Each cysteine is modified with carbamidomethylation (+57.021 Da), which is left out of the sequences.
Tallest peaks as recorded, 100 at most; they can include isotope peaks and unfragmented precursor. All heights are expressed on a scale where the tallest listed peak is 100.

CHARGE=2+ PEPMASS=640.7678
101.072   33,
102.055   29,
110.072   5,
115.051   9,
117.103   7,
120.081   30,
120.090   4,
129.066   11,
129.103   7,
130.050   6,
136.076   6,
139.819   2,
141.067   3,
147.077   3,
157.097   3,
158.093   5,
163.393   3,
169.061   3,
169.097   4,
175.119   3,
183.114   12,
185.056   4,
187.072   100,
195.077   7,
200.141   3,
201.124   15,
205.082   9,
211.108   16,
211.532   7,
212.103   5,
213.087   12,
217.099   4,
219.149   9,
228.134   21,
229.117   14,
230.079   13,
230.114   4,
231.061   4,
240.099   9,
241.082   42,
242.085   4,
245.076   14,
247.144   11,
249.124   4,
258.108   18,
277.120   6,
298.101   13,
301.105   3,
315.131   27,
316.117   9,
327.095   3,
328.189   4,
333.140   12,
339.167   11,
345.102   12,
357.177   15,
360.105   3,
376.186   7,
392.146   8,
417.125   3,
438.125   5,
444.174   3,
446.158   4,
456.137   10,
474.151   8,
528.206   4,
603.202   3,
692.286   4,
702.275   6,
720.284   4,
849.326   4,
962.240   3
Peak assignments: 205.082 [y2], 333.140 [y3], 115.051 [b2], 230.079 [b3], 345.102 [b4], 474.151 [b5], 720.284 [b7], 849.326 [b8], 187.072 [y2-H2O], 315.131 [y3-H2O], 316.117 [y3-NH3], 327.095 [b4-H2O], 456.137 [b5-H2O], 603.202 [b6-H2O], 702.275 [b7-H2O], 692.286 [a7], 328.189 [internal VEV], 339.167 [internal EVQ-H2O], 357.177 [internal EVQ], 360.105 [internal DDE], 376.186 [internal EFV], 392.146 [internal DEF], 417.125 [internal GDDE], 101.072 [immonium Q], 102.055 [immonium E], 120.081 [immonium F]
Ranked matches: {"GGDDEFVEVQEG": 0.99}
Explained intensity: 51%
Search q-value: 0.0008
Protein: Small ribosomal subunit protein uS2 (rpsB, Q0KA16)
Residues: 237-248
Species: Cupriavidus necator
Precursor neutral mass: 1279.521 Da
Residues whose order the peaks leave open: F6-V7, E11-G12

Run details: Species sampled: Cupriavidus necator H16. Recorded for this sample: strain: Re2058/pCB113 (derived from H16); material: promoter pull-down eluate from crude protein extract; medium: mineral salts medium with canola oil and urea; treatment: promoter DNA pull-down. Digested with trypsin. What were the spectra measured on? Q Exactive HF. Fragment peaks have been charge-reduced to 1+ wherever their charge could be determined.